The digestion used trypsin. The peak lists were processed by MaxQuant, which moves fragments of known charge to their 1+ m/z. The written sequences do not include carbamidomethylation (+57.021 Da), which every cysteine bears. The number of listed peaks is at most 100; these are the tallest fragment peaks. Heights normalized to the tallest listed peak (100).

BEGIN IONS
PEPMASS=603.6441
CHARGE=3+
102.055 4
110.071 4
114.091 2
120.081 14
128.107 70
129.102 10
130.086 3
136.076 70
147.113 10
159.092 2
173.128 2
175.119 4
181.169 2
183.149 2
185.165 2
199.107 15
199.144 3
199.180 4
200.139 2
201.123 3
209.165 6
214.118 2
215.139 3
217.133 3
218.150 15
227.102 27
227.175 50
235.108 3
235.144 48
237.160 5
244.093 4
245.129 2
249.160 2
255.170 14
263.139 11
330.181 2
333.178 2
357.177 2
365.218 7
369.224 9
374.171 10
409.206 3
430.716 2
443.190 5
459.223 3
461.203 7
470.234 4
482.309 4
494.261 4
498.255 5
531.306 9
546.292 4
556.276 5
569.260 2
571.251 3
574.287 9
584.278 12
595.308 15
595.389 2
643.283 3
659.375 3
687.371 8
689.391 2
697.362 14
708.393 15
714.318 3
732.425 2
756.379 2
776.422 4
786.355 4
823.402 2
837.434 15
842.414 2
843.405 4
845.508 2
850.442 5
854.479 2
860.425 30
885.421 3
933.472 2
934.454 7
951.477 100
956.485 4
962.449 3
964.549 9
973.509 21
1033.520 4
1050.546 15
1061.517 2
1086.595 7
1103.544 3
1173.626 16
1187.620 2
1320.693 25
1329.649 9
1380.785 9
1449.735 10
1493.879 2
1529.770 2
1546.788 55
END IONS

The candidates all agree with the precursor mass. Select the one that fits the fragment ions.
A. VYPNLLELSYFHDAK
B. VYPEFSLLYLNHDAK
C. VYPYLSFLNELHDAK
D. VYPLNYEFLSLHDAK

Select B (VYPEFSLLYLNHDAK). Matched b and y ions stand at 7 for A, 15 for B, 7 for C and 7 for D.

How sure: very strong
Fragment matches:
imm E 102.055
imm H 110.071
imm F 120.081
y(1)-H2O 129.102
y(1)-NH3 130.086
imm Y 136.076
y(1) 147.113
y(2)-H2O 200.139
y(2)-NH3 201.123
y(2) 218.150
a(2) 235.144
b(2)-H2O 245.129
b(2) 263.139
y(3) 333.178
internal-PEF 374.171
y(7)++ 430.716
internal-PEFS 461.203
y(4) 470.234
internal-PEFSL 574.287
y(5) 584.278
internal-PEFSLL 687.371
y(6) 697.362
b(14)-NH3++ 823.402
y(7)-H2O 842.414
y(7)-NH3 843.405
y(7) 860.425
y(8)-NH3 956.485
y(8) 973.509
y(9) 1086.595
y(10) 1173.626
y(11) 1320.693
y(12) 1449.735
y(13)-NH3 1529.770
y(13) 1546.788